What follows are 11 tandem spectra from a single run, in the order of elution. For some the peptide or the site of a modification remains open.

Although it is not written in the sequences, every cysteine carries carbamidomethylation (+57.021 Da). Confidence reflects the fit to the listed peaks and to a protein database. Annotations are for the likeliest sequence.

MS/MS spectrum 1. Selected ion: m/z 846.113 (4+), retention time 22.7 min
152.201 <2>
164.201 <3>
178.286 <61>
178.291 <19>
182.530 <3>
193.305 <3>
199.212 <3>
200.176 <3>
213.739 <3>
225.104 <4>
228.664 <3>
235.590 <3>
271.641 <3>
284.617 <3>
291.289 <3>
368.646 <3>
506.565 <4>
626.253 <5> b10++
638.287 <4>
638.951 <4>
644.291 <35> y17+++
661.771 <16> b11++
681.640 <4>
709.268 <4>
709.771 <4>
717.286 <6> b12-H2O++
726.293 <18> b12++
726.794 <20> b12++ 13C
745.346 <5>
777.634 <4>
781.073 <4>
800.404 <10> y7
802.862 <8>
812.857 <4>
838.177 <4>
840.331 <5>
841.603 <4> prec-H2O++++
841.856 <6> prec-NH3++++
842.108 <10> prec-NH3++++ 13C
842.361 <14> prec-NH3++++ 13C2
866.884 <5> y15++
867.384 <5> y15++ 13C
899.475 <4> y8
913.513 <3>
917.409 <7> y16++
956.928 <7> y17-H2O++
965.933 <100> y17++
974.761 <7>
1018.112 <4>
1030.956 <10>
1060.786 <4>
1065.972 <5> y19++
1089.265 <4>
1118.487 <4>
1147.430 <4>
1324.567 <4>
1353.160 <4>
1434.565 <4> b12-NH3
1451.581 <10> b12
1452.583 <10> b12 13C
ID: MAEENKW[+31.9898]TDNAEPTEDSSDYHVTTSQHAR
How sure: 0.30
Next best: M[+31.9898]AEENKWTDNAEPTEDSSDYHVTTSQHAR (confidence 0.10)
Localization is not certain.

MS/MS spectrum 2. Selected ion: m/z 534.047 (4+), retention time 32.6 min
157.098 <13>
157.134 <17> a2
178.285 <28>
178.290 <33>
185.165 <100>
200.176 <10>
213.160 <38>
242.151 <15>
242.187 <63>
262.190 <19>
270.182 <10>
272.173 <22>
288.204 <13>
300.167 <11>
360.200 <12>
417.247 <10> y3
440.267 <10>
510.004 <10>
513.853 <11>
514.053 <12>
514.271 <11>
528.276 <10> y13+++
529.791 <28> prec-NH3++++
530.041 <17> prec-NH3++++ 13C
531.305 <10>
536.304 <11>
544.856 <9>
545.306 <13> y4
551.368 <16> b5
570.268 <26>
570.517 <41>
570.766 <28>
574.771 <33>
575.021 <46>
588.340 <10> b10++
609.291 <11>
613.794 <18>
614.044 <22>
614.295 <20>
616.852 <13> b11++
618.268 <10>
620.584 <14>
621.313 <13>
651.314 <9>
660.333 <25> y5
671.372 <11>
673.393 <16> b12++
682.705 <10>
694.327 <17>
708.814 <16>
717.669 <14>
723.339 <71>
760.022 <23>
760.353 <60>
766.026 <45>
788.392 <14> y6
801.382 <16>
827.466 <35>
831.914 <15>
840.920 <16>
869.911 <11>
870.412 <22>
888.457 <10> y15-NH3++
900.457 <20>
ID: ALRPLPDKFHGLQDQE[+14.0157]VR
How sure: 0.25
Next best: ALRPLPDKFHGLQDQEVR[+14.0157] (confidence 0.10)
Localization is not certain.

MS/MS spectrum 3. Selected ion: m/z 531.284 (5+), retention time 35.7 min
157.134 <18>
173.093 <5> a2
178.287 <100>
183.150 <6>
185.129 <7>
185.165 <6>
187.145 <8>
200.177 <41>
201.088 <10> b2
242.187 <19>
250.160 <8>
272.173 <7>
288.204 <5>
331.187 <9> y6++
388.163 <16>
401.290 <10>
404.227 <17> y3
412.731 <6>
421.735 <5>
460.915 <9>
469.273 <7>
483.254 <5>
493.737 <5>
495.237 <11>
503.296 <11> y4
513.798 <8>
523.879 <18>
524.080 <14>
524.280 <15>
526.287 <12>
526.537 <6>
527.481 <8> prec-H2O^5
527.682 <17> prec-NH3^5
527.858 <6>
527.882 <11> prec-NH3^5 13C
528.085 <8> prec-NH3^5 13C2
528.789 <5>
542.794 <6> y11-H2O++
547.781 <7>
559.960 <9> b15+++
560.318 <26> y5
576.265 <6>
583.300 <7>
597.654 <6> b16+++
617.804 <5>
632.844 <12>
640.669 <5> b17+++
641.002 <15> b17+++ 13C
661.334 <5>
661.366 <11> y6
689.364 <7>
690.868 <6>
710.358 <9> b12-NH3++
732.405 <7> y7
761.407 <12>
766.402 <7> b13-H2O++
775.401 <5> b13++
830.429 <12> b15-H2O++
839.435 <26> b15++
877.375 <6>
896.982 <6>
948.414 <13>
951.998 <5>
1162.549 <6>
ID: EANKIIREHEDTLAGIEATGVTQR at M+1
How sure: 0.90
Molecular formula: C111H187N35O40
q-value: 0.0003
Protein match: Protein YciN (yciN, P0AB63)
Protein's organism: Escherichia coli
Order taken from the database: E1-A2, N3-L13, A14-G15, T22-R24

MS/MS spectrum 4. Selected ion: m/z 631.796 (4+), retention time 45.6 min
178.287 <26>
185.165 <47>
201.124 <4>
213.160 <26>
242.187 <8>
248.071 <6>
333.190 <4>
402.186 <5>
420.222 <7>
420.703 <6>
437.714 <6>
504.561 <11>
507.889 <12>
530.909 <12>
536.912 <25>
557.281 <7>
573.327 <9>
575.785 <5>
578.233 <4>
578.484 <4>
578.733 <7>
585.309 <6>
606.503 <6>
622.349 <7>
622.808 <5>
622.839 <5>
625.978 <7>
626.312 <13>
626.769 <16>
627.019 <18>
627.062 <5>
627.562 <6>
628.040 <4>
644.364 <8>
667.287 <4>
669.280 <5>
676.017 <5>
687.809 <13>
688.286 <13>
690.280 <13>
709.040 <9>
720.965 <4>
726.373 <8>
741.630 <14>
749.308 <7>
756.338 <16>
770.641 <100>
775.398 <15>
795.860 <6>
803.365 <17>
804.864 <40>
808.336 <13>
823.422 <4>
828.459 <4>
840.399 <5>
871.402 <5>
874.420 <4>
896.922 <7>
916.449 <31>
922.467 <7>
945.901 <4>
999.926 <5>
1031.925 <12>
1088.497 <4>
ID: not identified

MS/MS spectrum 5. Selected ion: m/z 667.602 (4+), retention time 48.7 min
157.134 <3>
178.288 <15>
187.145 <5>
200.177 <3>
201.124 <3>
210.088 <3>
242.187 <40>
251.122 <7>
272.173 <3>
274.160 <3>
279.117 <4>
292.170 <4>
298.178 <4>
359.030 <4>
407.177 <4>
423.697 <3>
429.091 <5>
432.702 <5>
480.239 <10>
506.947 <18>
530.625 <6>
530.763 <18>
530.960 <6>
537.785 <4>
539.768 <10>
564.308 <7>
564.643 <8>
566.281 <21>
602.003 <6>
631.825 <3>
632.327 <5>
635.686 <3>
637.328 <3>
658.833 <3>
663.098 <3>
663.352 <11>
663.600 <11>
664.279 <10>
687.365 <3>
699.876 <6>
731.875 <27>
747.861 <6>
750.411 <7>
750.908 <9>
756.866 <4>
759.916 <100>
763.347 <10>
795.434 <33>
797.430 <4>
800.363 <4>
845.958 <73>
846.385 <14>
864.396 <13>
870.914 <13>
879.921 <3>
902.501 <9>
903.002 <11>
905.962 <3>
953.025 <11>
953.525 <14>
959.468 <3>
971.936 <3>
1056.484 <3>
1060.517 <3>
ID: unknown

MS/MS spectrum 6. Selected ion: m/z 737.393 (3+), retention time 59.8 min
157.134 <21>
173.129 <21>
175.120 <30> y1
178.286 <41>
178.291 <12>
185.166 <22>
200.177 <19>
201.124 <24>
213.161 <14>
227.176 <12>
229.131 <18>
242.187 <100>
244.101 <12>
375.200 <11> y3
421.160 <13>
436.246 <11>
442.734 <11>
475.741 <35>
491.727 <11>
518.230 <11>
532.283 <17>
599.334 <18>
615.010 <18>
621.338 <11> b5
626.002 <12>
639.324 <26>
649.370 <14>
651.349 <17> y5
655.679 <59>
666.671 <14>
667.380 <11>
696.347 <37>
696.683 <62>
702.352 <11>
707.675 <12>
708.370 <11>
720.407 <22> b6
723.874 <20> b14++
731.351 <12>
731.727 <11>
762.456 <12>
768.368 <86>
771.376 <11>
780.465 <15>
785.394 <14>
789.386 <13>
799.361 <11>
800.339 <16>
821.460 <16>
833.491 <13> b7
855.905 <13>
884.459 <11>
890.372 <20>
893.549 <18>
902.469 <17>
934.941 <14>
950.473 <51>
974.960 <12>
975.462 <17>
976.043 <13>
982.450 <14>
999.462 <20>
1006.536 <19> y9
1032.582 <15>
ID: HVE[+14.0157]IQVLADGQGNAIYLAER
How sure: 0.35

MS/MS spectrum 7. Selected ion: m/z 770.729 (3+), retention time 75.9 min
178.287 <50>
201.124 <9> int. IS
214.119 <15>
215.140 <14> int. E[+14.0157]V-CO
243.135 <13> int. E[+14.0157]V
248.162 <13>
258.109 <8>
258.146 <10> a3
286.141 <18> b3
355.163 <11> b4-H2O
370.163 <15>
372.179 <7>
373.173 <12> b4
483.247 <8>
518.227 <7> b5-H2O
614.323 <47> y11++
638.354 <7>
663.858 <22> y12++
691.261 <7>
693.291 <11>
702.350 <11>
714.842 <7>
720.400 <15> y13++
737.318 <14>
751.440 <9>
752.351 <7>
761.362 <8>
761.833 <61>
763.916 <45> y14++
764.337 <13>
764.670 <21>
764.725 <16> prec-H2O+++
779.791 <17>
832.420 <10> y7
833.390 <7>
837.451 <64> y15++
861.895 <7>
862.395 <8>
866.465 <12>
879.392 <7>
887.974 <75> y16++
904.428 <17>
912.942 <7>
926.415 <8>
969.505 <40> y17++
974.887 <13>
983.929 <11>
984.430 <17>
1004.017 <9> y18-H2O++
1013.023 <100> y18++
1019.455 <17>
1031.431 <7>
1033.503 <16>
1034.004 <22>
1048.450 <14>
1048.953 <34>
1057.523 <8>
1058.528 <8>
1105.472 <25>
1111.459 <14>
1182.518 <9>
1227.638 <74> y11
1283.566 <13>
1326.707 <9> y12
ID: DGISYTFSIVPNALGKDDE[+14.0157]VR
How sure: 0.20
Next best: DGISYTFSIVPNALGKD[+14.0157]DEVR (confidence 0.10); DGISYTFSIVPNALGKDD[+14.0157]EVR (confidence 0.10)
Localization is not certain.

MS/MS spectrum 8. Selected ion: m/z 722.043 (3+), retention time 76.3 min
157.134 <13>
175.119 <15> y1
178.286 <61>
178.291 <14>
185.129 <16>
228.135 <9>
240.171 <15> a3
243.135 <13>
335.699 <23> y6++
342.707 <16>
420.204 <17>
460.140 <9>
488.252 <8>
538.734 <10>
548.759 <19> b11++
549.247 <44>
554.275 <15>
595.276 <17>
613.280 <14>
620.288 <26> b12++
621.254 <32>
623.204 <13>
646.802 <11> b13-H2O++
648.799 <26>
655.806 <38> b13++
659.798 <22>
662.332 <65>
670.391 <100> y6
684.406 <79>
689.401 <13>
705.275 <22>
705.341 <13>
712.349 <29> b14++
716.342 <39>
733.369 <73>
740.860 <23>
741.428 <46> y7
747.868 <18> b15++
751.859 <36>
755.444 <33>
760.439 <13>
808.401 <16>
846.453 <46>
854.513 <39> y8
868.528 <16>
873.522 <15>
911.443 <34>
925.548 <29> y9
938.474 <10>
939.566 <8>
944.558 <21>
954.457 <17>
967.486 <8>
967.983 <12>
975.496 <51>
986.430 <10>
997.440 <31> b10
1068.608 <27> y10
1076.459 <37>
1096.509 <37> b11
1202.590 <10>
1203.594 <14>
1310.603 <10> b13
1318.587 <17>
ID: GPLDHDGFSAVE[+14.0157]AIAPGVIER
How sure: 0.40

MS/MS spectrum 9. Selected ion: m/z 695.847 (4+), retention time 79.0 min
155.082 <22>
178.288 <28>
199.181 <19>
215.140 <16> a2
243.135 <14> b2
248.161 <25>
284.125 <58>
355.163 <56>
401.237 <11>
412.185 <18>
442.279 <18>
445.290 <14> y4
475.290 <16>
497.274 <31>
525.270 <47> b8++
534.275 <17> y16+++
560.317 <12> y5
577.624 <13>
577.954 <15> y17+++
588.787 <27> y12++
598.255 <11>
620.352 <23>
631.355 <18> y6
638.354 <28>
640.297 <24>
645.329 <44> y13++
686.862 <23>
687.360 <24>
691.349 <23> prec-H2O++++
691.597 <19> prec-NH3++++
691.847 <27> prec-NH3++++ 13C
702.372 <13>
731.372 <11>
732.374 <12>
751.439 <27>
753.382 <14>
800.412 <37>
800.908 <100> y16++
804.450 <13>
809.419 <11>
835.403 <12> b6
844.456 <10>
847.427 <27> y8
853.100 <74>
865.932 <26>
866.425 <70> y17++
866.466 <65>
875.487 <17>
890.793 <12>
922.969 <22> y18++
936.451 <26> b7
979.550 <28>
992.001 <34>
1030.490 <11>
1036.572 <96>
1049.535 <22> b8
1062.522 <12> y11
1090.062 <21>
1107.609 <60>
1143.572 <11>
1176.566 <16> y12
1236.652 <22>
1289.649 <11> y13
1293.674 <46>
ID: IEKDWYTLMN[-17.0265]TIINGSASEADAARK
How sure: 0.70

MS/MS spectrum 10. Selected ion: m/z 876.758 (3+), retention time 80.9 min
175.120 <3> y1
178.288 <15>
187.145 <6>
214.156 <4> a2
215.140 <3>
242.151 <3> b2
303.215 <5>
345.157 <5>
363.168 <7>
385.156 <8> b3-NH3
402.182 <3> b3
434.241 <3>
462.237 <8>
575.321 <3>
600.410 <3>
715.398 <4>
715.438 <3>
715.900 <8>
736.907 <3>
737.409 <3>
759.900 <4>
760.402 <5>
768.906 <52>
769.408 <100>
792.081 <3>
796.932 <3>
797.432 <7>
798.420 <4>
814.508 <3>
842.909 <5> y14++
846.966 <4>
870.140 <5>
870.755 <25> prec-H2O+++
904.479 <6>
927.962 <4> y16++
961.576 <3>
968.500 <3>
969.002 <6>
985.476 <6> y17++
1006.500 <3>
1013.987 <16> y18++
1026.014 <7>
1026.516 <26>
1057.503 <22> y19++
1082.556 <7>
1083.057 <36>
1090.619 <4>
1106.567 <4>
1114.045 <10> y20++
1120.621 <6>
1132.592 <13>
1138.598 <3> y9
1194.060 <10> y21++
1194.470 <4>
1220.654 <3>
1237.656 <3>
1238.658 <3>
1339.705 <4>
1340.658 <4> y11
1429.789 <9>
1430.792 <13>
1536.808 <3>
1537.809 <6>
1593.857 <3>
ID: QLCLSGN[+0.9840]GIACLSDYMIDKEIAR
How sure: 0.90
Molecular formula: C110H182N30O38S3
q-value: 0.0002
Protein match: Uncharacterized HTH-type transcriptional regulator YafC (yafC, P30864)
Protein's organism: Escherichia coli
Order taken from the database: Q1-L2, G8-I9, A10-L12, S13-D14, Y15-A22

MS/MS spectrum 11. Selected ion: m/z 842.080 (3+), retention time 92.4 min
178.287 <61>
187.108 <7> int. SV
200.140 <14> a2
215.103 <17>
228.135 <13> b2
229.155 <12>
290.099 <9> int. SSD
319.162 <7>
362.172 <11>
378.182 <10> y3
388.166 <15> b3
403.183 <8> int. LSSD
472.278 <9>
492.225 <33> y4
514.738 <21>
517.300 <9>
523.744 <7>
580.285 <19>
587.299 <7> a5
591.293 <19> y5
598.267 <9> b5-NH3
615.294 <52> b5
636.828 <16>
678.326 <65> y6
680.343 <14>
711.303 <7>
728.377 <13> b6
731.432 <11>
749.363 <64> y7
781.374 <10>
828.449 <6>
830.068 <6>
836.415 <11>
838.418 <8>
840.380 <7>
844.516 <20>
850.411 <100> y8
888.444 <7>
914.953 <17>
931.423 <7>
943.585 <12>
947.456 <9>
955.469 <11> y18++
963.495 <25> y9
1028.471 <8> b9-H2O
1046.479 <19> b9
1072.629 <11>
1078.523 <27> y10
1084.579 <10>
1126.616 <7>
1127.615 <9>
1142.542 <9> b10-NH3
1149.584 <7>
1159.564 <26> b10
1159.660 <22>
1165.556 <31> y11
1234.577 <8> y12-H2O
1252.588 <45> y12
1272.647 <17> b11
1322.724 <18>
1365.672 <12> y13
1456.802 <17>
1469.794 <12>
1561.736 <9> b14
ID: NLCNILCSALLSSDITASVNCAK
How sure: 0.75

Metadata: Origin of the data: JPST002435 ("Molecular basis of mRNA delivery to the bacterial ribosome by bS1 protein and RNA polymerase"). Sample species: Escherichia coli. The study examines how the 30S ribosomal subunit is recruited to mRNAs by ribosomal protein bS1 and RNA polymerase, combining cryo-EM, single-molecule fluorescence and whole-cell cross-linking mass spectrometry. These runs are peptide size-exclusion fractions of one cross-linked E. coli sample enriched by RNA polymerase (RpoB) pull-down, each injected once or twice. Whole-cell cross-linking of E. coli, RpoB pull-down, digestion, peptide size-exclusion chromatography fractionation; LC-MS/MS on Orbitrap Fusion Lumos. The sample: fraction: peptide SEC fraction 8. The protease used was trypsin. The fragmentation method was HCD, and the measurements were made on Orbitrap Fusion Lumos.